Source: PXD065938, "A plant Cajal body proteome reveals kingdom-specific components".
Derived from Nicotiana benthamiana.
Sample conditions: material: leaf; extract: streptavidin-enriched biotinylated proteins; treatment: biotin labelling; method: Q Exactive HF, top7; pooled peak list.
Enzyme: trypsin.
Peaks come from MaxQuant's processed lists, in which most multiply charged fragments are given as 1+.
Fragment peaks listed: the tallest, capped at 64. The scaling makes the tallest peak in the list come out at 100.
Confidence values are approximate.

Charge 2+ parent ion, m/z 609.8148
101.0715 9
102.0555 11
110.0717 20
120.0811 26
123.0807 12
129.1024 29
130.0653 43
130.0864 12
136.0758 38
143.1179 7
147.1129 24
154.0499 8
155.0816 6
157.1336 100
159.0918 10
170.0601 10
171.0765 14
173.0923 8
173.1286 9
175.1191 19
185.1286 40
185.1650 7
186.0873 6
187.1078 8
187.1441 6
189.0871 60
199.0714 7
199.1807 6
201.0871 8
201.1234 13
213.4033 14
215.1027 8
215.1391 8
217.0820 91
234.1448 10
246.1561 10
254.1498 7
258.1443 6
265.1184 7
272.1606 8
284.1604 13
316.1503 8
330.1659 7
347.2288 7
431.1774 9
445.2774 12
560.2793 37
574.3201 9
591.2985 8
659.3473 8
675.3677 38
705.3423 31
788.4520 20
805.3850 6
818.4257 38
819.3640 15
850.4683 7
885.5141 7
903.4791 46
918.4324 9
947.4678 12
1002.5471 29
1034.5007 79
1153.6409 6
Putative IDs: {"ALSELNEDLSK": "almost certain"}
PTMs: none
Monoisotopic mass: 1217.6139 Da
Explained intensity: 35%
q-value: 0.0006
Protein: Uncharacterized protein LOC107818565 isoform X1 (LOC107818565, A0A1S4CGJ2)
Position in protein: 68-78
Precursor neutral mass: 1217.615 Da
Residues whose order the peaks leave open: A1-L2, E7-D8
Annotated peaks: 102.0555 [Imm-E] | 129.1024 [y1-H2O] | 130.0864 [y1-NH3] | 147.1129 [y1] | 157.1336 [a2] | 185.1286 [b2] | 234.1448 [y2] | 254.1498 [b3-H2O] | 272.1606 [b3] | 330.1659 [internal-LSE] | 347.2288 [y3] | 591.2985 [y5] | 705.3423 [y6] | 818.4257 [y7] | 947.4678 [y8] | 1034.5007 [y9]
Probably co-isolated: SEVDITEGLQK (2+), giving 217.0820 [b2] | 316.1503 [b3] | 431.1774 [b4] | 445.2774 [y4] | 574.3201 [y5] | 675.3677 [y6] | 788.4520 [y7] | 903.4791 [y8] | 1002.5471 [y9]